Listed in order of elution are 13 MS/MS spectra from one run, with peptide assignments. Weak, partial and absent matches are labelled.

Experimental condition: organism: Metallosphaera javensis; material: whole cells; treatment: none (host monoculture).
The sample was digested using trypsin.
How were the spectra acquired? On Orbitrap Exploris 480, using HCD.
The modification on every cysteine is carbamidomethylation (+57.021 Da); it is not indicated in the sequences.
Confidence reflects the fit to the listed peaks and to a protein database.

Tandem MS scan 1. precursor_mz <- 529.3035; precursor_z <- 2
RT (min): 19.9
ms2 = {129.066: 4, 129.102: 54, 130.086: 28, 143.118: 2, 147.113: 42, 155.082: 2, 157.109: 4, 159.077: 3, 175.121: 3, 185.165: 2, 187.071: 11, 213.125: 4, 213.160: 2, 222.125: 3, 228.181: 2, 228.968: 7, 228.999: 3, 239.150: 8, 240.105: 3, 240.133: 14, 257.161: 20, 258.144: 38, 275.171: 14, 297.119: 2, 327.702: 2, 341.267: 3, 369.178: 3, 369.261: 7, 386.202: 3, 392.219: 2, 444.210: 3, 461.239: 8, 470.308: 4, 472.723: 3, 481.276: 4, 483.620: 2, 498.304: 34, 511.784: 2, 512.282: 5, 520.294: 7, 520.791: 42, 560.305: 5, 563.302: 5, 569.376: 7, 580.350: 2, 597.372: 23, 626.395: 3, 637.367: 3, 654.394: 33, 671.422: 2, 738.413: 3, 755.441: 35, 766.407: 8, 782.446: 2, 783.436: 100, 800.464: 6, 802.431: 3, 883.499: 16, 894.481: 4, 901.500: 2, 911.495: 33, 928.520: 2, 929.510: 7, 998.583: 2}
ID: RVLEVGEQK (firm, 99%)
Molecular formula: C45H80N14O15 | Error: -0.3 ppm | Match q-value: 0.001 | Neutral mass: 1056.592 Da | Residues whose order the peaks leave open: none
Marked peaks:
* 129.102 = y(1)-H2O
* 130.086 = y(1)-NH3
* 147.113 = y(1)
* 159.077 = int(GE-CO)
* 185.165 = int(VL-CO)
* 187.071 = int(GE)
* 213.160 = int(VL)
* 228.181 = a(2)
* 239.150 = b(2)-NH3
* 257.161 = y(2)-H2O
* 258.144 = y(2)-NH3
* 275.171 = y(2)
* 327.702 = b(6)++
* 341.267 = a(3)
* 369.261 = b(3)
* 386.202 = y(3)-H2O
* 392.219 = b(7)++
* 444.210 = y(4)-NH3
* 461.239 = y(4)
* 470.308 = a(4)
* 481.276 = b(4)-NH3
* 498.304 = b(4)
* 520.294 = prec-H2O++
* 520.791 = prec-NH3++
* 560.305 = y(5)
* 569.376 = a(5)
* 580.350 = b(5)-NH3
* 597.372 = b(5)
* 626.395 = a(6)
* 637.367 = b(6)-NH3
* 654.394 = b(6)
* 755.441 = a(7)
* 766.407 = b(7)-NH3
* 783.436 = b(7)
* 802.431 = y(7)
* 883.499 = a(8)
* 901.500 = y(8)
* 911.495 = b(8)

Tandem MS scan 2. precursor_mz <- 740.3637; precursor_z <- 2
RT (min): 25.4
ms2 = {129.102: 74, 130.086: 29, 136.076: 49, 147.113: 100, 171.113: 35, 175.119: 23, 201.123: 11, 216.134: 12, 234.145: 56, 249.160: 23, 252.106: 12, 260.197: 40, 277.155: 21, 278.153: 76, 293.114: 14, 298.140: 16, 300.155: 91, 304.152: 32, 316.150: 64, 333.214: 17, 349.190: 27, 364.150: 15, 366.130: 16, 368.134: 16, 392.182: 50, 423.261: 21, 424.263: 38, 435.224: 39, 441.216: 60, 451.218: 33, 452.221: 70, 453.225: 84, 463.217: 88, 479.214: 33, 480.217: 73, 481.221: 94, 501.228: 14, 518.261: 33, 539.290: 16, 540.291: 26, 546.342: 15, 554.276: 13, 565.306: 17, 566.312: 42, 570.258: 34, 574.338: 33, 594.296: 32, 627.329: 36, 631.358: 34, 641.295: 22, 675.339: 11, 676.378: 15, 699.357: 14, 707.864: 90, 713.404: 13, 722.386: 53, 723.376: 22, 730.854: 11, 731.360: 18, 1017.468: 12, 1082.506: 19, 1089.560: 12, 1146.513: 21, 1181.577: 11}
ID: EIRDQVM[+15.9949]EEVSK isolated at M+1 (good, 90%)
Molecular formula: C60H103N17O24S | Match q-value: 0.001 | Neutral mass: 1478.713 Da (M+1 peak) | Residues whose order the peaks leave open: I2-E8
Marked peaks:
* 129.102 = y(1)-H2O
* 130.086 = y(1)-NH3
* 147.113 = y(1)
* 216.134 = y(2)-H2O
* 234.145 = y(2)
* 333.214 = y(3)
* 675.339 = y(11)++
* 707.864 = prec-CH4SO++
* 723.376 = b(6)-H2O
* 730.854 = prec-H2O++
* 731.360 = prec-H2O++ isotope
* 1017.468 = b(8)
* 1082.506 = b(9)-CH4SO
* 1146.513 = b(9)
* 1181.577 = b(10)-CH4SO

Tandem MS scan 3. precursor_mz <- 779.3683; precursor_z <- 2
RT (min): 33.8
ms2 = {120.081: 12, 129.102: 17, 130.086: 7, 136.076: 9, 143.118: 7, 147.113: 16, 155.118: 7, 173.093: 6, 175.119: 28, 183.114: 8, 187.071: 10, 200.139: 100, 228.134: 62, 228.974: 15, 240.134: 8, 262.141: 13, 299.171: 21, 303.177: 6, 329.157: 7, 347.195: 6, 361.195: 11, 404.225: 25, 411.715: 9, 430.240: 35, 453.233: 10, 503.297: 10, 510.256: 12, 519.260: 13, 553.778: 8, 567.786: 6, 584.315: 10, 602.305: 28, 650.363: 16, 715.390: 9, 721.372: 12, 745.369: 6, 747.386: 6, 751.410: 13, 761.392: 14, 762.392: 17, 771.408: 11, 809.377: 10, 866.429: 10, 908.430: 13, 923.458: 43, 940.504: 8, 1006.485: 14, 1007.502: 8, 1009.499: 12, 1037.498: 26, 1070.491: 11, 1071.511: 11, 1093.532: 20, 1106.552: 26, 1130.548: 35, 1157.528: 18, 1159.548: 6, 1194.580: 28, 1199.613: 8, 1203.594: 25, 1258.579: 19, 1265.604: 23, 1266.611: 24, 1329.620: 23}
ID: NIATSM[+15.9949]GSEFVTQR isolated at M+1 (good, 90%)
Molecular formula: C64H105N19O24S | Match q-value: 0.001 | Neutral mass: 1556.722 Da (M+1 peak) | Residues whose order the peaks leave open: N1-I2, S8-E9
Marked peaks:
* 120.081 = immonium F
* 173.093 = int(AT)
* 175.119 = y(1)
* 200.139 = a(2)
* 228.134 = b(2)
* 299.171 = b(3)
* 303.177 = y(2)
* 404.225 = y(3)
* 503.297 = y(4)
* 650.363 = y(5)
* 761.392 = y(6)-H2O
* 762.392 = y(6)-H2O isotope
* 866.429 = y(7)
* 923.458 = y(8)
* 1070.491 = y(9)
* 1093.532 = y(10)-CH4SO
* 1157.528 = y(10)
* 1194.580 = y(11)-CH4SO
* 1258.579 = y(11)
* 1265.604 = y(12)-CH4SO
* 1266.611 = y(12)-CH4SO isotope
* 1329.620 = y(12)

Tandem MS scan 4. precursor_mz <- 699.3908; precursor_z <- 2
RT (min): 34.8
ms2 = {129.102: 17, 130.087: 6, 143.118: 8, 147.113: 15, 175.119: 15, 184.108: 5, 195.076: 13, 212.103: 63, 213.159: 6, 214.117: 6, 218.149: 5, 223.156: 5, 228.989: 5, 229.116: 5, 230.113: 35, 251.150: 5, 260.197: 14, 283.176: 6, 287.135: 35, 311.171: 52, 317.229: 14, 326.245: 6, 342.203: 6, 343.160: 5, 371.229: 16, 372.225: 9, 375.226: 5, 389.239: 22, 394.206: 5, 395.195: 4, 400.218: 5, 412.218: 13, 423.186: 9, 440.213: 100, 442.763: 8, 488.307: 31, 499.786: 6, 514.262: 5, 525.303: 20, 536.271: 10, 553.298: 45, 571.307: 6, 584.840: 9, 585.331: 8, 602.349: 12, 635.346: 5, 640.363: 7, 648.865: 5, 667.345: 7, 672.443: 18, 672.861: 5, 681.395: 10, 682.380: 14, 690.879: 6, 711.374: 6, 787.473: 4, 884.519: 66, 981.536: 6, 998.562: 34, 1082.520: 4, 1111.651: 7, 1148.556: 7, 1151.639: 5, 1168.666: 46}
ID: TQGLNPDILEK[+14.0157]R (good, 90%)
Molecular formula: C60H104N18O20 | Error: -0.3 ppm | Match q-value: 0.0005 | Neutral mass: 1396.767 Da | Residues whose order the peaks leave open: I8-E10
Marked peaks:
* 175.119 = y(1)
* 212.103 = b(2)-H2O
* 229.116 = int(DI)
* 230.113 = b(2)
* 287.135 = b(3)
* 317.229 = y(2)
* 342.203 = int(DIL)
* 372.225 = a(4)
* 400.218 = b(4)
* 440.213 = int(LNPD)
* 442.763 = y(7)++
* 499.786 = y(8)++
* 514.262 = b(5)
* 584.840 = y(10)++
* 648.865 = y(11)++
* 672.443 = y(5)
* 690.879 = prec-NH3++
* 787.473 = y(6)
* 884.519 = y(7)
* 981.536 = y(8)-NH3
* 998.562 = y(8)
* 1111.651 = y(9)
* 1151.639 = y(10)-NH3
* 1168.666 = y(10)

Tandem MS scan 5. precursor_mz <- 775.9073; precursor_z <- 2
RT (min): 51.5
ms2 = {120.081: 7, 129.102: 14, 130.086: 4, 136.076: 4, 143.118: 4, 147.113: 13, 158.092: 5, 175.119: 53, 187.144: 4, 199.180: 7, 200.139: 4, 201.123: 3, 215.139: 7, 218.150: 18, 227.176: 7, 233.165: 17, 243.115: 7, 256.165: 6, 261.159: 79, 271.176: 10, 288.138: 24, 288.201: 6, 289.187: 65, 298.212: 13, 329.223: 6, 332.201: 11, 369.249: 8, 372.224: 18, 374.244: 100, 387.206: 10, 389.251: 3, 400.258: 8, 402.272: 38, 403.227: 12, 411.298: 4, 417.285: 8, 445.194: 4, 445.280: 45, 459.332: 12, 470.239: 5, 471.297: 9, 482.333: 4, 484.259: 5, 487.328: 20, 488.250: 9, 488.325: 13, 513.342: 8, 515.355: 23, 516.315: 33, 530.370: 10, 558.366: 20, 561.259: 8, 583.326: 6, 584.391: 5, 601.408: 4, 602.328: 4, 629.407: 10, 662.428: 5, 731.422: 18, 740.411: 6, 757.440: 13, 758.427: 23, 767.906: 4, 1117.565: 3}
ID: unknown
Neutral mass: 1549.800 Da

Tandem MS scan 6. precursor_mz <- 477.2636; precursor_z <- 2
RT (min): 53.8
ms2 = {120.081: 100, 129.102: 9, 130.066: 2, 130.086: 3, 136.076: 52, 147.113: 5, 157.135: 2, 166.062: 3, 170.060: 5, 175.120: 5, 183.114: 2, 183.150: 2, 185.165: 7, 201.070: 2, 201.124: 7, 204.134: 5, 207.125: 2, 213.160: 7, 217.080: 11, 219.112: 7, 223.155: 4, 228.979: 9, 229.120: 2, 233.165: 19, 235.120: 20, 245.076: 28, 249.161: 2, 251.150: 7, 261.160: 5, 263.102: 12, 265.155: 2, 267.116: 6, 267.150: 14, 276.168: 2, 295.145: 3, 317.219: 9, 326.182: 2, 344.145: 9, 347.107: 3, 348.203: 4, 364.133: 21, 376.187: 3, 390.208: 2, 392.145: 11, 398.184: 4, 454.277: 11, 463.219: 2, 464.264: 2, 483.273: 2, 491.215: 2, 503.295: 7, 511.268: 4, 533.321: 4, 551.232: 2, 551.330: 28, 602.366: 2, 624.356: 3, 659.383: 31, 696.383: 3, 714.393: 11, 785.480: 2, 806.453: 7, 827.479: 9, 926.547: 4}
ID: FFGVLNTR (good, 95%)
Molecular formula: C45H68N12O11 | Error: -0.4 ppm | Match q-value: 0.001 | Neutral mass: 952.513 Da | Residues whose order the peaks leave open: none
Marked peaks:
* 120.081 = immonium F
* 175.120 = y(1)
* 267.150 = a(2)
* 276.168 = y(2)
* 295.145 = b(2)
* 390.208 = y(3)
* 503.295 = y(4)
* 602.366 = y(5)
* 659.383 = y(6)
* 806.453 = y(7)

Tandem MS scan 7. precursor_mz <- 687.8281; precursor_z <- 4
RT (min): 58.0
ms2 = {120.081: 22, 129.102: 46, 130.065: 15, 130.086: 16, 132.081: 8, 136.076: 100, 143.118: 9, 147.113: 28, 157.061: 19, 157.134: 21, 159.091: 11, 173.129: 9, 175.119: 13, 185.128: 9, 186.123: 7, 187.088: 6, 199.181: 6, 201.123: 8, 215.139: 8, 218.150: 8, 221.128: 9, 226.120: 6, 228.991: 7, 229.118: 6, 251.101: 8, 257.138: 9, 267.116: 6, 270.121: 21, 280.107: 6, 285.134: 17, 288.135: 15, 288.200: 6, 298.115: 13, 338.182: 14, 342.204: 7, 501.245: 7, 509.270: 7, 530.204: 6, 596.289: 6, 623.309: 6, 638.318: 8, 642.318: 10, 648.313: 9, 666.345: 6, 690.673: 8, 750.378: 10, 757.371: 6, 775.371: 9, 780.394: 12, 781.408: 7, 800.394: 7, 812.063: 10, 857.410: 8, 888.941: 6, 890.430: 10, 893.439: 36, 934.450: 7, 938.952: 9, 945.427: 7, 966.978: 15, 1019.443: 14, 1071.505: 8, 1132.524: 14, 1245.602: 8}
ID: EWYSIHFPEADKLVED[+14.0157]HEQYAK (speculative, 35%); EWYSIHFPEADKLVE[+14.0157]DHEQYAK (speculative, 20%)
Neutral mass: 2747.283 Da
Marked peaks, taking the likeliest candidate:
* 120.081 = immonium F
* 129.102 = y(1)-H2O
* 130.086 = y(1)-NH3
* 136.076 = immonium Y
* 147.113 = y(1)
* 159.091 = immonium W
* 201.123 = y(2)-NH3
* 218.150 = y(2)
* 229.118 = int(VE)
* 251.101 = int(YS)
* 257.138 = int(HF-CO)
* 285.134 = int(HF)
* 288.135 = a(2)
* 298.115 = b(2)-H2O
* 338.182 = int(SIH)
* 342.204 = int(LVE)
* 501.245 = int(YSIH)
* 509.270 = y(4)
* 623.309 = y(10)++
* 638.318 = y(5)
* 690.673 = y(17)+++
* 757.371 = y(19)+++
* 775.371 = y(6)
* 780.394 = y(13)++
* 893.439 = y(15)++
* 945.427 = b(7)-H2O
* 966.978 = y(16)++
* 1132.524 = y(9)
* 1245.602 = y(10)

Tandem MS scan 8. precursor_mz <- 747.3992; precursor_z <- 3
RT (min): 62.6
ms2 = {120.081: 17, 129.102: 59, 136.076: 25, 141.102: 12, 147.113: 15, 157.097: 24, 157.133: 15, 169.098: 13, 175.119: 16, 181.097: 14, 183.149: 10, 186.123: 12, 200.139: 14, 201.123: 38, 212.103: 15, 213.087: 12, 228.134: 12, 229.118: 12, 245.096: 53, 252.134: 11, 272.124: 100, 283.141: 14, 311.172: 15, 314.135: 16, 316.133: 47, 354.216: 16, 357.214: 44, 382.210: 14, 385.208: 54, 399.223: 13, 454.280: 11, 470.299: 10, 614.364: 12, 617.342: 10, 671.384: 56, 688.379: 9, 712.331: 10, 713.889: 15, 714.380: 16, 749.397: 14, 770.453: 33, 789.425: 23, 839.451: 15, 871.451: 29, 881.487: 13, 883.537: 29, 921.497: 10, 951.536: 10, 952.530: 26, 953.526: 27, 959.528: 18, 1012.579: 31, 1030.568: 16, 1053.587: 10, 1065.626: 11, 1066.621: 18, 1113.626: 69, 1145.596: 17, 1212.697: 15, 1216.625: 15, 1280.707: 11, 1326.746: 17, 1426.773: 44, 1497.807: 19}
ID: GIDIIPMAPLADAGITAYHAVK isolated at M+3 (good, 90%)
Molecular formula: C102H165N25O29S | Neutral mass: 2239.176 Da (M+3 peak) | Residues whose order the peaks leave open: G1-I4, I5-M7, P9-L10, G14-I15, H19-V21
Marked peaks:
* 129.102 = y(1)-H2O
* 136.076 = immonium Y
* 147.113 = y(1)
* 399.223 = b(4)
* 454.280 = y(4)
* 617.342 = y(5)
* 688.379 = y(6)
* 713.889 = y(14)++
* 789.425 = y(7)
* 959.528 = y(9)
* 1030.568 = y(10)
* 1145.596 = y(11)
* 1216.625 = y(12)
* 1426.773 = y(14)
* 1497.807 = y(15)

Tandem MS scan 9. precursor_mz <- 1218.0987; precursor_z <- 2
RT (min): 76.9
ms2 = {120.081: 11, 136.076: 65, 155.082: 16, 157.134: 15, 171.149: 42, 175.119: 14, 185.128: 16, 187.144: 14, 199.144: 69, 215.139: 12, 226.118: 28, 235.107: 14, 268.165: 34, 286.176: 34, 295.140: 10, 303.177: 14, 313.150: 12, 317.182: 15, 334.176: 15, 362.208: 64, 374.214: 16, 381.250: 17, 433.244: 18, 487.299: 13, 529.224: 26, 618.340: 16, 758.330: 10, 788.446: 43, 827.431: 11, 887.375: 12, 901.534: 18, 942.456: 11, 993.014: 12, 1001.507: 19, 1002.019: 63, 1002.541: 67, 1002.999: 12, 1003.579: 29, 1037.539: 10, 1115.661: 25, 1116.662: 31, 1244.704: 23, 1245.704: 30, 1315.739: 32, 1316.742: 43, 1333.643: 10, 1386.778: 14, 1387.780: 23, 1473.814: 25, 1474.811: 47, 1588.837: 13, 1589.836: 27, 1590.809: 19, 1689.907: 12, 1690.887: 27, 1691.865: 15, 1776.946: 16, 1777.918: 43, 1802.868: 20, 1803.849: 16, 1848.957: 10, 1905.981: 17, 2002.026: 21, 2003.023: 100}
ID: AITIFSPDGSLYQ[+0.9840]VDYAFEAVK (tentative, 60%)
Neutral mass: 2434.183 Da
Marked peaks:
* 120.081 = immonium F
* 136.076 = immonium Y
* 157.134 = a(2)
* 185.128 = b(2)
* 268.165 = b(3)-H2O
* 286.176 = b(3)
* 381.250 = b(4)-H2O
* 827.431 = y(7)
* 942.456 = y(8)
* 1333.643 = y(11)
* 1802.868 = y(16)

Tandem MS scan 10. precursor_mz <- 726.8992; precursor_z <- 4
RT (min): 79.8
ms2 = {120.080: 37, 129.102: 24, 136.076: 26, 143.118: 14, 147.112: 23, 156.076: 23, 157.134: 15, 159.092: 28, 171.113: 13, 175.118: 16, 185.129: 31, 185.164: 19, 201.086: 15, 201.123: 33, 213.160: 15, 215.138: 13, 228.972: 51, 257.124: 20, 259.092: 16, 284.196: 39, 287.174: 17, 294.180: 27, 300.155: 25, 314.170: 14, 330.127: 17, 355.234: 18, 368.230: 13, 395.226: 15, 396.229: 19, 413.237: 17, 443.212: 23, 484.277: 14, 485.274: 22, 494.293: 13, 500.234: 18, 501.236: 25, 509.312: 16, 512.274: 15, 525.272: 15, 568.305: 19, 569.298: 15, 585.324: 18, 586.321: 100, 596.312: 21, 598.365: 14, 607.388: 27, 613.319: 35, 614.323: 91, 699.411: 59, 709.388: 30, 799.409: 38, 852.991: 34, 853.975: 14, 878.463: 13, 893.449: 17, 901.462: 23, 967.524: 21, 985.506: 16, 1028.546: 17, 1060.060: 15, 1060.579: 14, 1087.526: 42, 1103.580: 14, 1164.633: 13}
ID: unknown
Neutral mass: 2903.568 Da

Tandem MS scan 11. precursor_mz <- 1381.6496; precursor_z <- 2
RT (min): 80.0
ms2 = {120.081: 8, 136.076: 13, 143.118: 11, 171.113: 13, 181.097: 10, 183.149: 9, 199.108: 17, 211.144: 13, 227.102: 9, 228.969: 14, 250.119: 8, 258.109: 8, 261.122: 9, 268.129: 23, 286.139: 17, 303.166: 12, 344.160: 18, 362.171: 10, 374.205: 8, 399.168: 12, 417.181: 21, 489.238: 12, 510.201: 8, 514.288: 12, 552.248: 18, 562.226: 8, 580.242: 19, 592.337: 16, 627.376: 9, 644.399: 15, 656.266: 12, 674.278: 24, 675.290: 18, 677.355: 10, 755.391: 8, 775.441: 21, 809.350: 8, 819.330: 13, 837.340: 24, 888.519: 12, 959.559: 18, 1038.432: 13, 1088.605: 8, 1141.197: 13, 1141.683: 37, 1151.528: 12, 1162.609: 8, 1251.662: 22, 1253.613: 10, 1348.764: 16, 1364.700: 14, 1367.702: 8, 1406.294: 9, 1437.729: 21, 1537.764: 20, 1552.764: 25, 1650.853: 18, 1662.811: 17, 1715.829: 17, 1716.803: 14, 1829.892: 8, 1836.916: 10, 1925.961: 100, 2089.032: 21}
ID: GAEPTSMYPLYDADYEAIMK[+14.0157]LIGEA (fair, 65%); GAEPTSMYPLYDADYEAIMKLIGE[+14.0157]A (speculative, 20%)
Neutral mass: 2761.285 Da
Marked peaks, taking the likeliest candidate:
* 136.076 = immonium Y
* 258.109 = b(3)
* 268.129 = int(PTS-H2O)
* 286.139 = int(PTS)
* 374.205 = int(YPL)
* 417.181 = int(PTSM)
* 489.238 = int(PLYD)
* 580.242 = int(PTSMY)
* 627.376 = y(6)-NH3
* 644.399 = y(6)
* 656.266 = b(7)-H2O
* 674.278 = b(7)
* 775.441 = y(7)
* 809.350 = a(8)
* 819.330 = b(8)-H2O
* 837.340 = b(8)
* 888.519 = y(8)
* 959.559 = y(9)
* 1088.605 = y(10)
* 1251.662 = y(11)
* 1437.729 = y(13)
* 1552.764 = y(14)
* 1715.829 = y(15)
* 1925.961 = y(17)
* 2089.032 = y(18)

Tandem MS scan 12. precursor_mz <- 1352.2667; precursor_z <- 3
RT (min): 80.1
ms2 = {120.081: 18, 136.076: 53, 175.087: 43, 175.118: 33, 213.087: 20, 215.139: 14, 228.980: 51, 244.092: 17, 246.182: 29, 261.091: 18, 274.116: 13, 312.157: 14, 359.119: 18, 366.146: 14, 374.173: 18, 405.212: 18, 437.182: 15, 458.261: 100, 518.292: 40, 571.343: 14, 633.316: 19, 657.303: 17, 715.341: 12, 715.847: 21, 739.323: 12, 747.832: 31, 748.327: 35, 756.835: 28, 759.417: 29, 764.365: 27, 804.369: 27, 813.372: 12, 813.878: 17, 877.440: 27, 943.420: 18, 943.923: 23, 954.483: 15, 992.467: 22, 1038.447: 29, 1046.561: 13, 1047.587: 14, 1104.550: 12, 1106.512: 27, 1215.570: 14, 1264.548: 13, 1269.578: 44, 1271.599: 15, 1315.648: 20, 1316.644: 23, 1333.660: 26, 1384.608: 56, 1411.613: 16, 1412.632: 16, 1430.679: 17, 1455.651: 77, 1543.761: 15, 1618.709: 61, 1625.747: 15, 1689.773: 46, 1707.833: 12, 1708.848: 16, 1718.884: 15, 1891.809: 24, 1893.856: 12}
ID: NEDIDVTHNPEFTLMELYW[+15.9949]AYADYNDIMDLTER isolated at M+2 (firm, 98%)
Molecular formula: C179H258N42O62S2 | Neutral mass: 4053.778 Da (M+2 peak) | Residues whose order the peaks leave open: N1-E2, I4-N9, P10-E11, M15-E16, L17-Y18, W19-A20, T31-E32
Marked peaks:
* 120.081 = immonium F
* 136.076 = immonium Y
* 175.118 = y(1)
* 215.139 = int(TL)
* 244.092 = b(2)
* 261.091 = int(ME)
* 274.116 = int(W[+15.9949]A)
* 359.119 = b(3)
* 366.146 = int(YW[+15.9949])
* 374.173 = y(6)-NH3++
* 405.212 = y(3)
* 437.182 = int(YW[+15.9949]A)
* 518.292 = y(4)
* 633.316 = y(5)
* 747.832 = b(13)-H2O++
* 748.327 = b(13)-NH3++
* 756.835 = b(13)++
* 764.365 = y(6)
* 804.369 = b(14)-H2O++
* 813.372 = b(14)++
* 813.878 = b(14)++ isotope
* 877.440 = y(7)
* 943.420 = b(16)++
* 943.923 = b(16)++ isotope
* 992.467 = y(8)
* 1038.447 = b(9)
* 1106.512 = y(9)
* 1264.548 = b(11)
* 1269.578 = y(10)
* 1384.608 = y(11)
* 1411.613 = b(12)
* 1455.651 = y(12)
* 1618.709 = y(13)
* 1625.747 = b(14)
* 1891.809 = y(15)

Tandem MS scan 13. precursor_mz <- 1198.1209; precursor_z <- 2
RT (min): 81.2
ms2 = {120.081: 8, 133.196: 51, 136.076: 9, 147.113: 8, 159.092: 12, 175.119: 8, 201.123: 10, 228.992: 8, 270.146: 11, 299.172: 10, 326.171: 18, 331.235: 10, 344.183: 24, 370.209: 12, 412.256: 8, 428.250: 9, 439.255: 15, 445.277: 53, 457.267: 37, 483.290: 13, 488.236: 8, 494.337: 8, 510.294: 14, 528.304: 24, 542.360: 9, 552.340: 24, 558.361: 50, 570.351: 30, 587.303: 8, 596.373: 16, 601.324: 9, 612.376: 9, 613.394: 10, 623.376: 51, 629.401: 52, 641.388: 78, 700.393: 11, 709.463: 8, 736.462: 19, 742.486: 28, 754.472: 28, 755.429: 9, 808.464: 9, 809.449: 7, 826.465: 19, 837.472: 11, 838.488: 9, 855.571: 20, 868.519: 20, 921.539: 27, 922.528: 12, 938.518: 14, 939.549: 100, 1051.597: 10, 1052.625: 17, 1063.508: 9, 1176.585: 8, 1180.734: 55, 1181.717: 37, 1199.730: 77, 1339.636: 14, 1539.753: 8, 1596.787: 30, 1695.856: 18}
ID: none found
Neutral mass: 2394.227 Da